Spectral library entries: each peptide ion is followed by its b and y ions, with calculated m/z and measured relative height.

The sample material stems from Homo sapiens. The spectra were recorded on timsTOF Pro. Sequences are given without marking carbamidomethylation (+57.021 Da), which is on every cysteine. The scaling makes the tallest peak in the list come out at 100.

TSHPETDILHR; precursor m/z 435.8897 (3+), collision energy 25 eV
312.178 100 y2+
326.146 40 b3+
327.148 39 b6++
327.190 85 y5++
425.262 40 y3+
490.762 61 y8++
538.346 21 y4+
552.241 52 b5+
559.291 34 y9++
653.373 36 y5+
754.421 47 y6+
768.316 36 b7+
881.400 11 b8+
883.463 30 y7+
980.516 20 y8+
994.484 8 b9+

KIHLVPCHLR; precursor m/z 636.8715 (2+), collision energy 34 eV
242.186 8 b2+
288.203 5 y2+
379.245 25 b3+
425.262 12 y3+
492.329 36 b4+
585.293 11 y4+
591.398 27 b5+
682.345 100 y5+
688.450 6 b6+
781.414 67 y6+
848.481 3 b7+
894.498 39 y7+
1031.557 13 y8+
1098.624 4 b9+
1144.641 5 y9+

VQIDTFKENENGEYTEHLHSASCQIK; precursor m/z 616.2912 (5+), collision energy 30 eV
228.134 35 b2+
260.197 38 y2+
341.218 21 b3+
388.255 30 y3+
456.245 38 b4+
465.727 51 y8++
548.286 51 y4+
557.293 23 b5+
590.798 46 y10++
602.796 39 b10++
635.318 56 y5+
655.320 18 y11++
659.817 44 b11++
705.843 87 y12++
706.355 76 y6+
752.849 18 b13++
787.375 63 y13++
793.387 71 y7+
834.381 100 b14++
851.896 63 y14++
880.407 40 y15++
930.446 30 y8+
937.429 37 y16++
1043.530 37 y9+
1058.971 33 y18++
1074.498 21 b18++
1123.493 37 y19++
1180.589 8 y10+
1187.540 20 y20++
1204.584 8 b10+
1309.632 20 y11+
1410.679 44 y12+
1489.683 11 y25++

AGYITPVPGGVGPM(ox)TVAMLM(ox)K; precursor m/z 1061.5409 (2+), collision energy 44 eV
294.148 72 y2+
405.213 72 b4+
407.232 46 y3+
506.261 71 b5+
702.382 28 b7+
799.435 41 b8+
809.426 100 y7+
1053.514 12 y9+
1110.536 73 y10+
1420.700 9 y14+

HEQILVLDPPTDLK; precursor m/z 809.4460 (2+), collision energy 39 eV
260.197 42 y2+
267.109 22 b2+
375.224 26 y3+
395.167 33 b3+
476.271 14 y4+
508.251 53 b4+
573.324 43 y5+
621.336 42 b5+
670.377 86 y6+
720.404 46 b6+
785.404 21 y7+
833.488 32 b7+
898.488 18 y8+
948.515 100 b8+
997.556 11 y9+
1110.641 36 y10+
1223.725 14 y11+
1351.783 19 y12+
1358.695 12 b12+

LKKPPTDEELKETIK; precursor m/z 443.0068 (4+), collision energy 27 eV
242.186 18 b2+
260.197 43 y2+
361.245 22 y3+
366.237 44 y6++
455.256 22 b8++
467.334 23 b4+
490.287 67 y4+
519.777 10 b9++
552.793 22 y9++
603.317 33 y10++
618.382 47 y5+
651.843 16 y11++
700.369 100 y12++
731.466 20 y6+
780.461 22 b7+
860.509 19 y7+
909.504 12 b8+
989.551 18 y8+
1038.547 9 b9+
1104.578 10 y9+
1151.631 5 b10+
1205.626 17 y10+
1302.679 15 y11+

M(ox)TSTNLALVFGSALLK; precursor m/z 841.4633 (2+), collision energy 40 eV
249.090 73 b2+
260.197 29 y2+
444.318 50 y4+
531.350 59 y5+
551.213 70 b5+
588.372 56 y6+
664.297 32 b6+
735.334 58 b7+
735.440 85 y7+
834.508 59 y8+
947.487 56 b9+
947.592 73 y9+
1018.630 100 y10+
1131.714 34 y11+
1245.757 31 y12+
1346.804 12 y13+
1433.836 38 y14+

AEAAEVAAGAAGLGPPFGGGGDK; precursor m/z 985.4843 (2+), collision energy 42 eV
642.309 9 b7+
713.346 29 b8+
831.400 27 y9+
841.405 41 b10+
912.442 65 b11+
969.464 18 b12+
1257.622 31 y15+
1328.659 100 y16+

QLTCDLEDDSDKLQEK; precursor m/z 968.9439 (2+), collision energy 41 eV
343.198 64 b3+
404.214 56 y3+
503.228 74 b4+
517.298 53 y4+
618.255 46 b5+
645.393 53 y5+
731.339 58 b6+
760.420 67 y6+
847.452 100 y7+
962.479 29 y8+
975.409 15 b8+
1206.548 31 y10+
1292.495 72 b11+
1319.633 75 y11+
1434.659 74 y12+

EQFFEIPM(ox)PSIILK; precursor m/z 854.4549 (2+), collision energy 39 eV
258.108 46 b2+
260.197 41 y2+
373.281 26 y3+
405.177 71 b3+
486.365 25 y4+
552.245 33 b4+
573.397 20 y5+
670.450 30 y6+
681.288 51 b5+
794.372 40 b6+
891.425 13 b7+
914.538 100 y8+
1027.622 18 y9+
1038.460 6 b8+
1135.513 6 b9+
1156.665 14 y10+
1303.733 12 y11+
1450.801 13 y12+